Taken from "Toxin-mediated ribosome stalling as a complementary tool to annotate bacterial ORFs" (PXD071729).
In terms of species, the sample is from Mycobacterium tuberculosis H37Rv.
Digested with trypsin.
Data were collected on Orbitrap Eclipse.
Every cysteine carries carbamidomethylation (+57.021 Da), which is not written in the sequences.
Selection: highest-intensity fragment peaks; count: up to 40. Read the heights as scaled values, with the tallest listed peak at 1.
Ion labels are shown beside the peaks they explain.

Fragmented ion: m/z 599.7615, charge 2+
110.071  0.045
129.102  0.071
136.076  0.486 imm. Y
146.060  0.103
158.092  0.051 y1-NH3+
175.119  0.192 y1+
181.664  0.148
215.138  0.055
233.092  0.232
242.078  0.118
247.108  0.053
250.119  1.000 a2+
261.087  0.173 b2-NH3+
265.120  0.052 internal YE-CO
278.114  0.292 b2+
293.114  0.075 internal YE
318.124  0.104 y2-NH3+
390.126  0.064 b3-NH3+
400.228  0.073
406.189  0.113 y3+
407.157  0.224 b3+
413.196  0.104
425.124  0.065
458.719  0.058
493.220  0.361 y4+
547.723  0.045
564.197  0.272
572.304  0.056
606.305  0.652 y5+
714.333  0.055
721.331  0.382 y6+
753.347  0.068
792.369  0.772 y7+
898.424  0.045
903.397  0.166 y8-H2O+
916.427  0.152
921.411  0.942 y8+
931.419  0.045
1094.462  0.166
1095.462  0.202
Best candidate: NYEADLSACR (confidence 99%)
Chemical formula: C48H75N15O19S; Calculated mass: 1197.5084 Da; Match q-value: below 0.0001; Residues the ladder does not order: N1-Y2, A8-C9